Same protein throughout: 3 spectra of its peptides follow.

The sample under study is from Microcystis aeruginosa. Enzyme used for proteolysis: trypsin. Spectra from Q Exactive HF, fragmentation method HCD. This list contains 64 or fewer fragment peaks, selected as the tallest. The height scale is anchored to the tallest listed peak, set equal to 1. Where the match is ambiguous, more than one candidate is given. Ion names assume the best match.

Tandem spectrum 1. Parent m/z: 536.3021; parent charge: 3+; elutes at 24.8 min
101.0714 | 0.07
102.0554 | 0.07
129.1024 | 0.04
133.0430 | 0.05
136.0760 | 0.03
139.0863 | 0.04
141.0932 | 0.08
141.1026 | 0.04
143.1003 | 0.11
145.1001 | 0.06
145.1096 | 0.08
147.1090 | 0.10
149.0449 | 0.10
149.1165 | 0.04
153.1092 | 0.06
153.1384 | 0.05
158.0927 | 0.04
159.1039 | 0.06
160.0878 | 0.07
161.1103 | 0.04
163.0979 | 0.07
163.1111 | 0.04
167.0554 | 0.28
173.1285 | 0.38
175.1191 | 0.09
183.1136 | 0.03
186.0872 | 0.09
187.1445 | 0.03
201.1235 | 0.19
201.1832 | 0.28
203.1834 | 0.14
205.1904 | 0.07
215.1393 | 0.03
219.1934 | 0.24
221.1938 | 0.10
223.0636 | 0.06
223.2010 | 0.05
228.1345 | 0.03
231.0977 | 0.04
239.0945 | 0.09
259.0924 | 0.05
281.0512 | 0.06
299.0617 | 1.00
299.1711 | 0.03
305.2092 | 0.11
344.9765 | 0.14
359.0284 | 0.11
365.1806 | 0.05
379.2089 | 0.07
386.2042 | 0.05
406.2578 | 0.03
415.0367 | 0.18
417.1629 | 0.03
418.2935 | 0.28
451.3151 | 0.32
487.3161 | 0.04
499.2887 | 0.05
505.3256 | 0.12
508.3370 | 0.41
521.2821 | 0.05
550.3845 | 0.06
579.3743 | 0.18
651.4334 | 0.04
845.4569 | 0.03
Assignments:
102.0554	E immonium
173.1285	a2
183.1136	b2-18
201.1235	b2
299.1711	int. ANL
386.2042	b4
417.1629	int. TEAD
451.3151	y1
499.2887	b5
508.3370	y2
579.3743	y3
Candidate sequences:
1. TVANLTEADLAGK[iTRAQ8plex]: firm

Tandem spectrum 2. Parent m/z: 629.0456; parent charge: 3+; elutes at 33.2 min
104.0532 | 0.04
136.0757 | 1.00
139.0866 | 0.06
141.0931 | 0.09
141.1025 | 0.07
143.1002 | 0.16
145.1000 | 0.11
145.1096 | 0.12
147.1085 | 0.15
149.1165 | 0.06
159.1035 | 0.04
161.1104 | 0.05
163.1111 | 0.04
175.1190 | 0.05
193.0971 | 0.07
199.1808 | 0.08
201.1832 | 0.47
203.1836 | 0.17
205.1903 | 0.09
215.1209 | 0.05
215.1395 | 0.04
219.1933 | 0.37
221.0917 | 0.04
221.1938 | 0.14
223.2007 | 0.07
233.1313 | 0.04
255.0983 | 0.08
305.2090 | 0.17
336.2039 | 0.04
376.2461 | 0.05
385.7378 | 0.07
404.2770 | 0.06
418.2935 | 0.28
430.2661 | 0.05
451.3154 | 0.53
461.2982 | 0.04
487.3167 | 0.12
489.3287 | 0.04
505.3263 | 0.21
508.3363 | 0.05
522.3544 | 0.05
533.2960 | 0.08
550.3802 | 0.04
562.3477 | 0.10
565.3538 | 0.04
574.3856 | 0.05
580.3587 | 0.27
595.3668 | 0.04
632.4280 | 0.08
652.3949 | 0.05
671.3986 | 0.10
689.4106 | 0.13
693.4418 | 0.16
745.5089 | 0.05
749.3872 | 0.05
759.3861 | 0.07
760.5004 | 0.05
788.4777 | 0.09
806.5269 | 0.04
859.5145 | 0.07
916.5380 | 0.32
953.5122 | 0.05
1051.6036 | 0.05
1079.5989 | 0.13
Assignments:
136.0757	Y immonium
193.0971	int. GY-28
221.0917	int. GY
305.2090	intact tag
418.2935	b1
451.3154	y1
487.3167	b2-18
505.3263	b2
562.3477	y2-18
574.3856	a3
580.3587	y2
671.3986	b4-18
689.4106	b4
693.4418	y3
788.4777	b5
806.5269	y4
859.5145	b6
916.5380	b7
1051.6036	a8
1079.5989	b8
Candidate sequences:
1. [iTRAQ8plex]-LSPSVAGYLIEK[iTRAQ8plex]: firm

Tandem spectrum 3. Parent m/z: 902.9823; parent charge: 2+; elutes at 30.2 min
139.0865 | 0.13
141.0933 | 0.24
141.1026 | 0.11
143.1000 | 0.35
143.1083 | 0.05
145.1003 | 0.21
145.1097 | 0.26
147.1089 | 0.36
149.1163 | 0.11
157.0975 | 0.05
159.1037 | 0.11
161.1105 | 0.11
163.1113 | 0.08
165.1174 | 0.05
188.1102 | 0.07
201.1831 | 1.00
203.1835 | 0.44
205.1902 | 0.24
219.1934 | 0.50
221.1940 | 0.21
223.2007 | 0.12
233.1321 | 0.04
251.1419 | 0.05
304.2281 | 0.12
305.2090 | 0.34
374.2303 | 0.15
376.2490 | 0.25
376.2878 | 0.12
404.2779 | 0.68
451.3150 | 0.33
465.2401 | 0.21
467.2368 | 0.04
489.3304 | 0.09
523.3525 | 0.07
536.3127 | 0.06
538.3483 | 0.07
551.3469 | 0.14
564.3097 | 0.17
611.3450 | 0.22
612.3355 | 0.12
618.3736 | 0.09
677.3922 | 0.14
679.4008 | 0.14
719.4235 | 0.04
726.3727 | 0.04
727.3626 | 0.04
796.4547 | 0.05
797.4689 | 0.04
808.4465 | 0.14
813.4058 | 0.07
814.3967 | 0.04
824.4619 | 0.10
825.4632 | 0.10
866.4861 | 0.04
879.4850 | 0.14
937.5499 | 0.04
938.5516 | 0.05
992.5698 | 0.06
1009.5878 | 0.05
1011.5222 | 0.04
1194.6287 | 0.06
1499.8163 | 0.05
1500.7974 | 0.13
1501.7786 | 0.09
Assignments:
305.2090	intact tag
376.2878	a1
404.2779	b1
451.3150	y1
523.3525	a2
551.3469	b2
611.3450	y2
679.4008	b3
726.3727	y3
808.4465	b4
813.4058	y4
879.4850	b5
992.5698	b6
1194.6287	b8
Candidate sequences:
1. [iTRAQ8plex]-VFQEALSN[Deamidated]C[Carbamidomethyl]K[iTRAQ8plex]: firm

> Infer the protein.
Phosphoglycerate kinase (pgk, B0JT86).

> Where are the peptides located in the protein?
TVANLTEADLAGK (5-17), LSPSVAGYLIEK (168-179), VFQEALSNCK (308-317).

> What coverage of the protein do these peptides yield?
They cover 9% of the protein, 35 of its 402 residues.